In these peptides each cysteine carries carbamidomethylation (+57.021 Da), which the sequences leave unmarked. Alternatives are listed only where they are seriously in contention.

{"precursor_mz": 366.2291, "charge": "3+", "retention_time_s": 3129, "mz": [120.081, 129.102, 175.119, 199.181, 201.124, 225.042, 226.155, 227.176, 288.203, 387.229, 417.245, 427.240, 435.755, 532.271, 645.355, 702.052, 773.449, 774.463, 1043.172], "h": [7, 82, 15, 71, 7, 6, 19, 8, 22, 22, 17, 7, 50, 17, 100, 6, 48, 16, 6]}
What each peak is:
  175.12 y1+ +R
  288.20 y2+ +L
  417.25 y3+ +E
  532.27 y4+ +D
  645.36 y5+ +L
  773.45 y6+ +K
  387.23 y6++
  435.76 y7++ +P
  227.18 b2+ +LL
  427.24 y7-NH3++
  199.18 a2+
  226.16 int(PK)
Assignment: LLPKLDELR
Reliability: almost certain
Runners-up: none
Modified residues: none | Precursor mass error: +0.3 ppm | Source protein: Albumin (ALB, P02768) | Location: 202-210 | Protein's organism: Homo sapiens | Peptide ends: one end was not made by the enzyme

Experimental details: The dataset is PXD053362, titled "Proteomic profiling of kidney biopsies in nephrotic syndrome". Species of origin: Homo sapiens. The sample: material: laser-microdissected kidney biopsy tissue (FFPE); clinical group: idiopathic nephrotic syndrome. Cleaved with trypsin. Which instrument and fragmentation? Orbitrap Exploris 480 and HCD.